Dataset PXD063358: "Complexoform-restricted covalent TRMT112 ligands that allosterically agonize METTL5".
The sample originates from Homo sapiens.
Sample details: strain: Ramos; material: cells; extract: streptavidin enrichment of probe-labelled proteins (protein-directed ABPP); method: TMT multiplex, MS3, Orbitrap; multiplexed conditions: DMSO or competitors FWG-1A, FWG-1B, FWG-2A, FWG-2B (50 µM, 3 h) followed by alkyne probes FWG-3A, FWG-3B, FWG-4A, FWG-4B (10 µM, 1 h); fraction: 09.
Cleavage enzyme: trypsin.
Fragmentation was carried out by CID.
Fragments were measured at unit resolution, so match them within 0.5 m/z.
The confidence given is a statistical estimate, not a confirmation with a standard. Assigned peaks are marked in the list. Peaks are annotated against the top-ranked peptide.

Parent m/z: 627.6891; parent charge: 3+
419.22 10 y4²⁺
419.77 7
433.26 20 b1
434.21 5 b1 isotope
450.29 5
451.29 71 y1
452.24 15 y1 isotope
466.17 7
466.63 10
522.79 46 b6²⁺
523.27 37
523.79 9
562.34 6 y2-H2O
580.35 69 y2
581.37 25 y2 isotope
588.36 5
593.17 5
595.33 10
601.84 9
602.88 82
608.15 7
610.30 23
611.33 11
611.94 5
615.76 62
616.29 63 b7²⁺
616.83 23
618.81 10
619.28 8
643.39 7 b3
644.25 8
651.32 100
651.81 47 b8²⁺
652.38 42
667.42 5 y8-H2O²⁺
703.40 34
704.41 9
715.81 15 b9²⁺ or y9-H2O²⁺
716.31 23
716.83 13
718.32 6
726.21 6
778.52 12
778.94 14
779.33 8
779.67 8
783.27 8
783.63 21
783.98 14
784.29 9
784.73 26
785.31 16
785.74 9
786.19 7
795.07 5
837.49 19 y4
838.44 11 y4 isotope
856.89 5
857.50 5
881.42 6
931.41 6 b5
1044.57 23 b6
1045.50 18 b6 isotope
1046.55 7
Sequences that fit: {"(+304.21)-QPLC(+57.02)QLWAEK(+304.21)": 0.99}
Molecular formula: C73[13C]14H139N17[15N]4O22S | Calculated monoisotopic mass: 1880.0475 Da | Intensity explained: 39% | Bonds covered: 7 of 9 | Protein's organism: Homo sapiens | Precursor neutral mass: 1880.045 Da